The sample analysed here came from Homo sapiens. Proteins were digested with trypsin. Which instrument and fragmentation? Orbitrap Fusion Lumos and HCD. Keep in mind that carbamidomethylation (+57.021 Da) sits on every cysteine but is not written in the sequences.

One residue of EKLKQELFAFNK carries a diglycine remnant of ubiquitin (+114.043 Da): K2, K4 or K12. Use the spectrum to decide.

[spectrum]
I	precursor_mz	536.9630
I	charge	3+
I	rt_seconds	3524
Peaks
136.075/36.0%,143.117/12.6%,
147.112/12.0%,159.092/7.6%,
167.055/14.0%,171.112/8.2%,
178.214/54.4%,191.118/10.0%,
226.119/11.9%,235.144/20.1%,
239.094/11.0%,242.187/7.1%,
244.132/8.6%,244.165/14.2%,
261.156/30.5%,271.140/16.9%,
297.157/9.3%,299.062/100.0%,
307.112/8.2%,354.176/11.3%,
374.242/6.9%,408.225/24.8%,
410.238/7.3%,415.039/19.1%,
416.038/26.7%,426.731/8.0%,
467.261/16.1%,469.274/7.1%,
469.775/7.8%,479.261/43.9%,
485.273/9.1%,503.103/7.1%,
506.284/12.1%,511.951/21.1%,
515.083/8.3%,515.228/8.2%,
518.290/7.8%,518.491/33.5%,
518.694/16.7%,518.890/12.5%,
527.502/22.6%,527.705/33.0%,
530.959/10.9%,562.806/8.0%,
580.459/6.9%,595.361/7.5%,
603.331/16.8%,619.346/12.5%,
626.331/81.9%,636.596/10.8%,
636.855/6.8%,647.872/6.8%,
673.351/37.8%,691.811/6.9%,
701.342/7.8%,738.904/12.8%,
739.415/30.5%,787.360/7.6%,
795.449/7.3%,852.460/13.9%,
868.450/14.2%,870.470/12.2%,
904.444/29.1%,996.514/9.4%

Modified at K2: EK(gg)LKQELFAFNK. On the basis of b3+ at 485.273, y9++ at 562.806 and y10++ at 619.346, the site that fits is K2, not K4. y4+ at 479.261, y5+ at 626.331 and y6+ at 739.415: consistent with K2, not with K12.

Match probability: 0.99
Matched peaks:
mz,ion
626.331,y5+
479.261,y4+
261.156,y2+
739.415,y6+
408.225,y3+
467.261,b3-H2O+
868.450,y7+
852.460,b6-H2O+
619.346,y10++
870.470,b6+
147.112,y1+
354.176,b2-H2O+
530.959,parent-H2O+++
996.514,y8+
485.273,b3+
244.132,y2-NH3+
562.806,y9++
426.731,b6-H2O++
595.361,b4-H2O+